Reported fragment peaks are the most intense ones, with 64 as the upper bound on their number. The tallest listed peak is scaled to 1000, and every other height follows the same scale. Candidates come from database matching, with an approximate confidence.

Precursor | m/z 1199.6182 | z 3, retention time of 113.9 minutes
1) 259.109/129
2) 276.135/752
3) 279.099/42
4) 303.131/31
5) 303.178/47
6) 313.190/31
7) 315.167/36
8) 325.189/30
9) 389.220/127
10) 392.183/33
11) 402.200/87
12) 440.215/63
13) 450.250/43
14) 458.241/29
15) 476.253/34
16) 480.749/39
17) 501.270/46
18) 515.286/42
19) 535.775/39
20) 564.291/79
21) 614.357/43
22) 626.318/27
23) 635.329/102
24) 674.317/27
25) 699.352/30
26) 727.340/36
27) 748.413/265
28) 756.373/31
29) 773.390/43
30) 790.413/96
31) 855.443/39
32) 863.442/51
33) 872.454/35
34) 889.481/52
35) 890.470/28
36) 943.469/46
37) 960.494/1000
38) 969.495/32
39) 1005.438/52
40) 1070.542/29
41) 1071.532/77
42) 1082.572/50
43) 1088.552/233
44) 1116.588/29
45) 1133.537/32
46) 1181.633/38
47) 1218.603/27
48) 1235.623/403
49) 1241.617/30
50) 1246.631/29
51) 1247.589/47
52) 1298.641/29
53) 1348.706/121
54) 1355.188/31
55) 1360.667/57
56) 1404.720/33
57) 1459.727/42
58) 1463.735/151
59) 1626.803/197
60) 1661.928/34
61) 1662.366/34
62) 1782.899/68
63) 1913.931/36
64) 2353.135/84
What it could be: {"FQISTNVVLNKPLNDMGVYDIFQPDLANFQR": "almost certain, 99%"}
Mods: none
Molecular formula: C163H250N42O48S
Monoisotopic mass: 3595.8133 Da
Error: +5.4 ppm
Share of listed intensity explained: 84%
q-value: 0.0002
Protein match: Serpin-5 (692688, Q6Q2D5)
Protein positions: 292-322
Precursor neutral mass: 3595.833 Da
Stretches of unproven order: F1-Q2, T5-V7, L9-K11, P12-D15, G17-V18, Q30-R31
Fragment ions: 960.494 [y_8], 276.135 [b_2], 1235.623 [y_10], 748.413 [y_6], 1088.552 [y_9], 1626.803 [y_13], 1463.735 [y_12], 259.109 [b_2-NH3], 389.220 [b_3], 1348.706 [y_11], 635.329 [y_5], 790.413 [b_7], 402.200 [internal STNV], 2353.135 [y_20], 564.291 [y_4], 1071.532 [y_9-NH3], 1782.899 [y_15], 440.215 [internal PLND], 889.481 [b_8], 863.442 [y_7], 303.178 [y_2], 943.469 [y_8-NH3], 773.390 [b_7-NH3], 450.250 [y_3], 279.099 [internal YD], 535.775 [y_9-H2O^2], 480.749 [y_8^2], 315.167 [internal TNV], 1913.931 [y_16], 872.454 [b_8-NH3], 476.253 [b_4], 392.183 [internal YDI], 303.131 [internal STN], 313.190 [internal NVV], 325.189 [internal PLN], 1246.631 [b_22-NH3^2], 1070.542 [y_9-H2O], 458.241 [b_4-H2O], 674.317 [b_6-NH3], 1218.603 [y_10-NH3]

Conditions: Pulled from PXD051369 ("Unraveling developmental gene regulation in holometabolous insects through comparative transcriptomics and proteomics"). organism=Bombyx mori. Sample details: material: whole animal; time: pupa, day 3 post-pupation; stage: pupa. enzyme=trypsin. Setup: Orbitrap Exploris 480, HCD.